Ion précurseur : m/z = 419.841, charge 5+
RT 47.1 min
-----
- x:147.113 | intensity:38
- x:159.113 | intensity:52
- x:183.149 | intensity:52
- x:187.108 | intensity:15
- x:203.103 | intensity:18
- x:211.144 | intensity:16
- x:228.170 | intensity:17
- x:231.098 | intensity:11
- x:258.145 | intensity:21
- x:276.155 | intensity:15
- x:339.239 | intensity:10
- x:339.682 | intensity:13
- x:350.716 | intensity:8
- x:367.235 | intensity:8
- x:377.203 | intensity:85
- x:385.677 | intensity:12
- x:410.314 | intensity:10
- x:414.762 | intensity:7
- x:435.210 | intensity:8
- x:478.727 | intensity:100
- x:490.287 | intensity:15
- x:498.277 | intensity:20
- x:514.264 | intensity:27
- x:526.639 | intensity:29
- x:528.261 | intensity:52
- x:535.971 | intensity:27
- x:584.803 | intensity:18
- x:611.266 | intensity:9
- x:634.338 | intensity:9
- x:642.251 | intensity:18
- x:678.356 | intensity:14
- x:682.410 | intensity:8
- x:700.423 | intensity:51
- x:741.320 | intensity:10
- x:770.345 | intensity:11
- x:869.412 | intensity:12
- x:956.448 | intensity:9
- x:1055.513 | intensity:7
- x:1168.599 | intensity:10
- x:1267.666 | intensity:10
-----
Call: SVKPEHYDVIVKPIITEK
Confidence: 99%
Other possibilities: none in contention
Monoisotopic mass: 2094.1725 Da
Matched intensity: 86%
Bond coverage: 12 of 17
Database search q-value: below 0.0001
From protein: Large ribosomal subunit protein uL23 (rplW, A1B029)
Species: Paracoccus denitrificans
Measured neutral mass: 2094.169 Da
Peak labels:
  147.113 y_1+
  276.155 y_2+
  377.203 y_3+
  490.287 y_4+
  700.423 y_6+
  350.716 y_6++
  414.762 y_7++
  187.108 b_2+
  678.356 b_6+
  339.682 b_6++
  956.448 b_8+
  478.727 b_8++
  1055.513 b_9+
  528.261 b_9++
  1168.599 b_10+
  584.803 b_10++
  1267.666 b_11+
  634.338 b_11++
  498.277 b_13+++
  535.971 b_14+++
  258.145 y_2-H2O+
  682.410 y_6-H2O+
  159.113 a_2+
  183.149 internal PI-CO
  203.103 internal TE-CO
  211.144 internal PI
  228.170 internal VK
  231.098 internal TE
  339.239 internal KPI
  642.251 internal PEHYD
  741.320 internal PEHYDV

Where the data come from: The sample was sourced from Paracoccus denitrificans SD1. Conditions of this sample: material: cells. Proteins were proteolysed with trypsin. The instrument was Orbitrap Exploris 480, and the fragmentation method was HCD.